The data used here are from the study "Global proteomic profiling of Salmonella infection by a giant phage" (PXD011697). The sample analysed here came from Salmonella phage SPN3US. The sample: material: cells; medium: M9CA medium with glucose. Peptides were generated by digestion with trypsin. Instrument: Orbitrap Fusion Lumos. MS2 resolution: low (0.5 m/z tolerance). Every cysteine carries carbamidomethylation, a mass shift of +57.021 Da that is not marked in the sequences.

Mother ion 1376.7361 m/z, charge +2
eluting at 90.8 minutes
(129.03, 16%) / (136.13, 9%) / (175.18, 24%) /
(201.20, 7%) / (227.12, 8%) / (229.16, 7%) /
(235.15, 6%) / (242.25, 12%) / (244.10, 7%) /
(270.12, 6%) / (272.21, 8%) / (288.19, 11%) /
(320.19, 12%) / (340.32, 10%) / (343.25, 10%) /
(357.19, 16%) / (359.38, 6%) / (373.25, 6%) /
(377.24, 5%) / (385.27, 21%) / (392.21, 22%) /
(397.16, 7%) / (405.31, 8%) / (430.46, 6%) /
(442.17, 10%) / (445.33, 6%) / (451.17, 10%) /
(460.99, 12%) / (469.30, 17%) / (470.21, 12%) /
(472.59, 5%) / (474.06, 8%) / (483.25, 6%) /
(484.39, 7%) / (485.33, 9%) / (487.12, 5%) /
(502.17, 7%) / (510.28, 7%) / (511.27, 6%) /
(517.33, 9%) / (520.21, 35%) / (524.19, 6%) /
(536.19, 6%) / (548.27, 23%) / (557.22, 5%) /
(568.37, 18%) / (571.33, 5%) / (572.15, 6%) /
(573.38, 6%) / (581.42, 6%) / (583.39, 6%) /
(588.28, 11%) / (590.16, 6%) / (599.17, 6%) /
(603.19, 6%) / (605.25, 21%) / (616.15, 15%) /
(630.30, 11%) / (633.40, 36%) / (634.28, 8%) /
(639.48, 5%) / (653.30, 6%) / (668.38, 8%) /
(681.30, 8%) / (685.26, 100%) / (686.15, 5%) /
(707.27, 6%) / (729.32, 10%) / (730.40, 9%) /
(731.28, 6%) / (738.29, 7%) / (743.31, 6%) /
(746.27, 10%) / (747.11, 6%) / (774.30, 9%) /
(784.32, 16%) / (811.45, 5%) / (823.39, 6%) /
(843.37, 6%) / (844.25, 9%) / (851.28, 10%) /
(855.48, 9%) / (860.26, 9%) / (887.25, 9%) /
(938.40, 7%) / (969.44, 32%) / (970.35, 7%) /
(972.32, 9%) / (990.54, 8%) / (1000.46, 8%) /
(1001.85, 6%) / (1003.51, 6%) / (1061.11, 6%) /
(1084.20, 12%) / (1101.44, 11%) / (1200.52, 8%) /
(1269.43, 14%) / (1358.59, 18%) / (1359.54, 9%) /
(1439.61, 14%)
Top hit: LKDLYPELEVIGINADNAVPHYLR - 99%
PTMs: none
Theoretical neutral mass: 2751.4596 Da
Error: -0.7 ppm
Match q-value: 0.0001
Order not fixed by the main ion series: L1-K2, L4-Y5, P6-L8, G12-I13, N14-D16
Fragment matches: y_1 +R 175.18 | y_2 +L 288.19 | y_3 +Y 451.17 | y_4 +H 588.28 | y_5 +P 685.26 | y_6 +V 784.32 | y_7 +A 855.48 | y_8 +N 969.44 | y_11 +NAD 1269.43 | y_13 +GI 1439.61 | b_2 +LK 242.25 | b_3 +D 357.19 | b_5 +LY 633.40 | b_8 +PEL 972.32 | b_9 +E 1101.44 | b_10 +V 1200.52 | y_2-H2O 270.12 | y_4-NH3 571.33 | b_5-NH3 616.15 | a_4 442.17 | a_5 605.25 | immonium Y 136.13 | b_5 M+1 634.28 | y_5 M+1 686.15 | y_8 M+1 970.35